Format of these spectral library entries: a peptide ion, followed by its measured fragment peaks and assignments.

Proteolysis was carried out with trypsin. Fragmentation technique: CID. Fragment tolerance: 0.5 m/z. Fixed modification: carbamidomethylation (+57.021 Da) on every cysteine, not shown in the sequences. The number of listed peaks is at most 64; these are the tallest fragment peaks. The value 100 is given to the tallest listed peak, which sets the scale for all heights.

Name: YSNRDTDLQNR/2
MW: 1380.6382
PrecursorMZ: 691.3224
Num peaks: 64
232.11 3
255.11 2
260.23 2
272.19 3 y2-17
400.20 2
417.25 4 y3
469.44 2
496.25 2
500.81 3
504.22 2 b4-17
509.42 2 y8^2+
512.26 2
513.30 8 y4-17
514.27 3 y4-17 iso1
521.22 6 b4
522.19 2 b4 iso1
530.26 100 y4
531.27 22 y4 iso1
538.25 2
539.25 6
540.37 3
547.32 2
549.36 3
557.58 5
558.24 2
564.25 7
565.24 2
566.24 3 y9^2+
566.93 2
600.53 3
601.30 2
602.28 3
603.41 2
609.58 2
610.39 2
619.28 2 b5-17
729.38 2
737.42 2
746.38 18 y6
747.43 7 y6 iso1
754.33 2
755.35 2
756.41 2
780.38 3
808.37 4
817.41 2
818.30 2
834.37 7 b7-18
835.33 7
836.32 2
843.40 4 y7-18
844.48 4
852.36 79 b7
853.38 29 b7 iso1
861.41 12 y7
862.41 4 y7 iso1
965.40 7 b8
966.47 2 b8 iso1
1093.55 5 b9
1094.49 3 b9 iso1
1114.53 2
1207.50 4 b10
1208.57 4 b10 iso1
1225.56 3
Estimated probability: 0.90

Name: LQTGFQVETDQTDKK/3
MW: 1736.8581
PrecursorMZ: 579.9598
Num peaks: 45
225.13 2
242.13 4 b2
275.25 2 y2
340.18 1
418.37 2 y7^2+
435.26 1
491.31 1
493.74 3
587.58 2
596.47 2 y10^2+
619.31 1
622.00 1
636.35 1
657.25 1
662.25 1
669.76 2 y11^2+
670.43 2
690.19 1
694.31 1
695.30 2
698.57 17 y12^2+
699.42 2
700.42 1
703.53 1
738.47 1
739.73 6
740.37 3
749.09 100 y13^2+
749.95 6
757.48 1
767.79 1
768.66 1
795.55 10
796.52 1
800.49 1
804.30 10 y14-18^2+ or y14-17^2+
805.00 7
810.50 1
812.82 4 y14^2+
813.45 2
824.43 1
835.46 2 y7
836.44 1 y7 iso1
930.50 3
964.49 2
Estimated probability: 0.99

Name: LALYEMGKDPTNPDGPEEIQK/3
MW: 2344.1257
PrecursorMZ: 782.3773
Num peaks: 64
404.24 13
432.34 16
506.63 55
507.25 27
534.24 30
544.37 16
551.19 39
563.64 18 y10^2+
564.26 15
576.34 11
590.26 13 b5
601.40 15 b11-18^2+
605.21 32
606.32 9
610.37 12 b11^2+
615.43 9
622.35 25
623.36 10
625.61 9
632.28 19
633.32 69
634.34 15
647.33 10
649.70 15
650.37 100
651.37 30
700.45 13
701.50 11
800.41 37 y7
801.54 16 y7 iso1
804.13 12
812.92 42 y15^2+
813.55 49
815.42 44
816.47 17
869.72 10
878.66 78 y16^2+
879.50 16
915.52 12 y8
922.48 20
934.25 28
943.22 90 y17^2+
944.01 23
962.52 42
963.53 24
1012.50 76 y9
1013.53 40 y9 iso1
1014.52 13
1015.74 10
1021.50 20 b9
1022.51 10 b9 iso1
1024.73 64 y18^2+
1025.57 25
1051.61 17
1081.40 35 y19^2+
1082.14 10
1090.56 14
1091.66 12
1122.50 25
1191.63 17
1219.55 9 b11
1250.62 11
1333.65 24 b12
1334.66 15 b12 iso1
Estimated probability: 0.90

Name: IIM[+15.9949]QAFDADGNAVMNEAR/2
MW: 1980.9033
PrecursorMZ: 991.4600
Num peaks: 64
375.23 11 y3
454.19 20
460.34 13
489.26 25 y4
539.37 11
549.30 12
567.33 26
573.28 26 b5
614.35 45
620.25 100 y5
621.25 15 y5 iso1
631.36 15
652.37 18
662.29 20
678.45 24
680.37 29
703.44 17 b6-17
716.46 15
719.38 54 y6
720.38 24 b6
744.43 18
763.43 32
781.23 22
790.54 38 y7
791.39 10 y7 iso1
799.54 10
817.35 10 b7-18
827.36 21
835.51 14 b7
845.46 15
861.40 10
865.37 11
904.43 24 y8
906.40 28 b8
907.50 14 b8 iso1
909.55 75
911.32 45
1021.46 10 b9
1076.48 96 y10
1077.49 28 y10 iso1
1139.54 15
1140.60 11
1147.42 64 y11
1148.58 27 y11 iso1
1192.39 14 b11
1245.46 12 b12-18 or y12-17
1246.76 12
1253.92 11
1262.51 74 y12
1263.61 59
1345.63 21 b13-17
1362.65 36 b13
1363.67 16 b13 iso1
1391.59 10 y13-18
1392.62 11 y13-17
1409.58 57 y13
1410.73 41 y13 iso1
1480.72 18 y14
1481.74 10 y14 iso1
1493.75 13 b14
1494.74 11 b14 iso1
1591.76 12
1607.89 11
1608.74 19 y15
Estimated probability: 0.99

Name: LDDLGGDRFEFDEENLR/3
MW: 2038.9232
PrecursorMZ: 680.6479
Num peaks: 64
229.18 2
344.25 9 b3
345.27 2
402.33 1
411.32 2
418.33 1
429.28 4
457.33 2 b4
461.76 2
486.35 2
500.48 3
531.42 8 y4
532.32 2 y4 iso1
533.32 2
545.59 2
550.64 2
556.72 2
601.46 2
695.40 3
731.87 2
735.62 3 y11^2+
747.28 2
755.11 6
756.15 2
759.46 4
760.53 2
764.12 18 y12^2+
764.92 3
775.44 7 y6
776.64 4
783.71 4
792.60 100 y13^2+
793.46 16
794.55 2
804.69 5
806.49 2
829.39 2
841.34 2
849.15 19 y14^2+
850.04 4
856.21 4
858.54 3
859.61 2
860.83 2
861.55 2
875.60 3
881.46 3
897.67 2
906.73 46 y15^2+
907.52 8
912.78 5
913.68 3
922.50 5 y7
923.47 3 y7 iso1
924.44 2
925.60 2
927.57 2
964.16 12 y16^2+
965.04 5
969.09 2
988.65 3
989.59 2
1062.65 2
1118.61 2 b10
Estimated probability: 0.99